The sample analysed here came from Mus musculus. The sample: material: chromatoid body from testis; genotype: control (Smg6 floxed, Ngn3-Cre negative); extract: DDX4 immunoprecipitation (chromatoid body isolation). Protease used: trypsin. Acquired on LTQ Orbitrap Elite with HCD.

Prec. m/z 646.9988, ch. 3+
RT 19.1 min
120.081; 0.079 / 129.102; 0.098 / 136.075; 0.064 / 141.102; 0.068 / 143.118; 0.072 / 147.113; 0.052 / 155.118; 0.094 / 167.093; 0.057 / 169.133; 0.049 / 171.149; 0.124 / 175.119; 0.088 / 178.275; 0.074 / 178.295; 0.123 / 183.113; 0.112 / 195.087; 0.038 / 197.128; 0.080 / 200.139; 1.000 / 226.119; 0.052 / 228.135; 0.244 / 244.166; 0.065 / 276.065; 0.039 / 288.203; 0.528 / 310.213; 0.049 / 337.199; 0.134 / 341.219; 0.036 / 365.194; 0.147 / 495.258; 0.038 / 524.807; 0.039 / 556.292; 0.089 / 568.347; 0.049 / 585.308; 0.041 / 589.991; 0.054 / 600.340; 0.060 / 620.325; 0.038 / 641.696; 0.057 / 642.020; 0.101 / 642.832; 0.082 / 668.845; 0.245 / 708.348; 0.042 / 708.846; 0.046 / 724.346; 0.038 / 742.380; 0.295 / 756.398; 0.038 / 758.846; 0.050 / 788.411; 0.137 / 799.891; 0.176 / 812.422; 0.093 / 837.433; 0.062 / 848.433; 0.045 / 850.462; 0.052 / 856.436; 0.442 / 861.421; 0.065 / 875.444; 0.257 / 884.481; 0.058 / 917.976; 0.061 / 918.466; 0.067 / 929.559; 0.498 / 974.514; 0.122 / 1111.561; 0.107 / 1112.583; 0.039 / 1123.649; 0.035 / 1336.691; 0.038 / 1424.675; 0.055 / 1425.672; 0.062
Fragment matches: 175.119 = y1, 288.203 = y2, 788.411 = y6, 875.444 = y7, 974.514 = y8, 1111.561 = y9, 556.292 = y9^2+, 620.325 = y10^2+, 1336.691 = y11, 668.845 = y11^2+, 742.380 = y12^2+, 799.891 = y13^2+, 856.436 = y14^2+, 228.135 = b2, 341.219 = b3, 585.308 = b5-H2O, 200.139 = a2, 226.119 = PQ internal, 365.194 = QHV internal, 120.081 = imm. F
Best candidate: NILDFPQHVSPC(cam)KDIR - confident
PTMs: carbamidomethylation on C12 | Error: -1.9 ppm | Share of listed intensity explained: 56% | Bonds covered: 11 of 15 | Protein: Thimet oligopeptidase (Thop1, Q8C1A5) | Position in protein: 80-95 | Neutral mass: 1937.975 Da